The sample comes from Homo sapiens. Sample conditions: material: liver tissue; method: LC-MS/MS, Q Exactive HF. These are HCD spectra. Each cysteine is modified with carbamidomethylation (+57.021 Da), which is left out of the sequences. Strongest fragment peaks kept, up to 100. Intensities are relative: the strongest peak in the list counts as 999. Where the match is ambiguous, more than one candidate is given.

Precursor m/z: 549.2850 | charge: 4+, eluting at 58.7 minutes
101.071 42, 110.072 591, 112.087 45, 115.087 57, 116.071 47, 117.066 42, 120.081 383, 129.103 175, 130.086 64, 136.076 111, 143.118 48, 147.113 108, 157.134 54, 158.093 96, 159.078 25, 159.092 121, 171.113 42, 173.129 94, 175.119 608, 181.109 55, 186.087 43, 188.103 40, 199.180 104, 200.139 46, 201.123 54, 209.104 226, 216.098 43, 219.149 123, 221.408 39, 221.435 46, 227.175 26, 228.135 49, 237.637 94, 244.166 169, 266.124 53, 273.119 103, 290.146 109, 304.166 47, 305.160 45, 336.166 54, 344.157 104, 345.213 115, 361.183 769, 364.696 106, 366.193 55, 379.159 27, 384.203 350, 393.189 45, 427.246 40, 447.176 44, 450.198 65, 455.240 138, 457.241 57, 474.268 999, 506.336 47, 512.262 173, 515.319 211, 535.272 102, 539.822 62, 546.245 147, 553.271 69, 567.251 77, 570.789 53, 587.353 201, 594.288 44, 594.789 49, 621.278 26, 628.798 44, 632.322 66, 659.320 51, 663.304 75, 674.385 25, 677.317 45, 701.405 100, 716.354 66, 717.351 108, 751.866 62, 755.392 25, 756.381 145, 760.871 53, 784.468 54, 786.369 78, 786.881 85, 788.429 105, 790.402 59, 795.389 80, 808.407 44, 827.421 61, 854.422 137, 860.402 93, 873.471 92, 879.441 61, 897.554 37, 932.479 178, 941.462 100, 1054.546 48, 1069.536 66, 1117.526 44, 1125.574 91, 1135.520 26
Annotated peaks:
ion	m/z
imm. H	110.072
imm. R-NH3	112.087
imm. F	120.081
y1-NH3	158.093
int(SI-CO)	173.129
y1	175.119
int(HA-CO)	181.109
int(AN)	186.087
int(II-CO)	199.180
int(NI-CO)	200.139
int(SI)	201.123
int(HA)	209.104
a2	219.149
int(II)	227.175
int(NI)	228.135
y4^2+	237.637
int(HAG)	266.124
y2-NH3	273.119
y2	290.146
b6^2+	305.160
y3-NH3	344.157
y3	361.183
b3-H2O	366.193
b3	384.203
a4	427.246
b4	455.240
y4-NH3	457.241
y4	474.268
b5	512.262
y10^2+	535.272
y11^2+	570.789
y5	587.353
y6	674.385
b14^2+	717.351
b15-H2O^2+	751.866
b7	756.381
b15^2+	760.871
b16-H2O^2+	795.389
b8	827.421
y9	932.479
b9	941.462
b10	1054.546
y10	1069.536
b11	1125.574
Suggested sequence: FVHAGPFANIAHGNSSIIADR (near certain, 99%)
Chemical formula: C98H148N30O28 | Precursor error: +1.3 ppm | Cleavages seen: 17 of 20 | Protein match: C-1-tetrahydrofolate synthase, cytoplasmic (MTHFD1, P11586) | Precursor neutral mass: 2193.111 Da